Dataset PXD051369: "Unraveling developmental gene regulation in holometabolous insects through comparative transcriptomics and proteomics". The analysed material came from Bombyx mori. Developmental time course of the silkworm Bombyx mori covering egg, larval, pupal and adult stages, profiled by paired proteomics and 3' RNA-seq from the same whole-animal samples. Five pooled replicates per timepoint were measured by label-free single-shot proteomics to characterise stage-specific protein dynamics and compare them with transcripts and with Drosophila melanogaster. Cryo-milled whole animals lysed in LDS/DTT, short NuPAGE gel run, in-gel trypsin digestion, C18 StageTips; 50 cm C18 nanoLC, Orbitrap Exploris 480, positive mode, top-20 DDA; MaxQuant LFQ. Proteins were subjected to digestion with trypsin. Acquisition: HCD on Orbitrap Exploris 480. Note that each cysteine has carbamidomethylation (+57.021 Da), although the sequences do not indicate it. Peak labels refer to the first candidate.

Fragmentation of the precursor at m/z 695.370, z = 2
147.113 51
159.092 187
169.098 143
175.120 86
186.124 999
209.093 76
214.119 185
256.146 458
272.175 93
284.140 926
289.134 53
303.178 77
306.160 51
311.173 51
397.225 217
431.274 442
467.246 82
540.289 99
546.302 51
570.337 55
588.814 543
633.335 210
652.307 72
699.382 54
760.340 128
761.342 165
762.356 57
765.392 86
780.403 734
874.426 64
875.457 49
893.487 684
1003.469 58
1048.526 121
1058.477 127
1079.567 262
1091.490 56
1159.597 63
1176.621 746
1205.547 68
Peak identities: y1 at 147.113, immonium W at 159.092, a2 at 186.124, b2 at 214.119, int. PW-CO at 256.146, int. PW at 284.140, b3 at 311.173, int. PWI at 397.225, y3 at 431.274, y8^2 at 540.289, y4 at 546.302, y9^2 at 588.814, y5 at 633.335, y6 at 780.403, y7 at 893.487, y8 at 1079.567, y9-NH3 at 1159.597, y9 at 1176.621
Call: NVPWIFSDQRK
Reliability: firm, 99%
Mods: none; Monoisotopic mass: 1388.7201 Da; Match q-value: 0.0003; Precursor neutral mass: 1388.725 Da